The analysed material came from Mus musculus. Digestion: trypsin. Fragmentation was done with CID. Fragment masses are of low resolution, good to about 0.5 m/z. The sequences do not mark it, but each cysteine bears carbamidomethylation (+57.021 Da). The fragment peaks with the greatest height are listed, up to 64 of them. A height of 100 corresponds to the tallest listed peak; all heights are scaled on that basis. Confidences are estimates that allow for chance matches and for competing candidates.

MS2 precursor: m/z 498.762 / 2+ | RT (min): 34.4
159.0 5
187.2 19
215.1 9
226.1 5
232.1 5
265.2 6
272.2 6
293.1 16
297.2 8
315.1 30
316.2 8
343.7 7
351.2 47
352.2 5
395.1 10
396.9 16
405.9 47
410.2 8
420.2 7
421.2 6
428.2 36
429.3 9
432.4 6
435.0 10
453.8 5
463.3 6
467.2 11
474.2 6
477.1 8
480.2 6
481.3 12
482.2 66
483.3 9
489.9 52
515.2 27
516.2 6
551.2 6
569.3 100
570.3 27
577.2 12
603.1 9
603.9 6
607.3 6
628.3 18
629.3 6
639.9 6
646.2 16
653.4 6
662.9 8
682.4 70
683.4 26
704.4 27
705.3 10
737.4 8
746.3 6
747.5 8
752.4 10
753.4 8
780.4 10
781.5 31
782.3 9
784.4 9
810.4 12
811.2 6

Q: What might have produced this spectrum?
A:
1. DAQLSMPTK[Label:13C(6)]	99%

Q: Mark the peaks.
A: 351.2 [y3], 482.2 [y4], 569.3 [y5], 682.4 [y6], 810.4 [y7], 405.9 [y7²⁺], 315.1 [b3], 428.2 [b4], 515.2 [b5], 646.2 [b6], 551.2 [y5-H2O], 410.2 [b4-H2O], 628.3 [b6-H2O], 159.0 [a2], 489.9 [prec-H2O²⁺], 352.2 [y3 13C], 429.3 [b4 13C], 483.3 [y4 13C], 516.2 [b5 13C], 570.3 [y5 13C], 683.4 [y6 13C], 811.2 [y7 13C]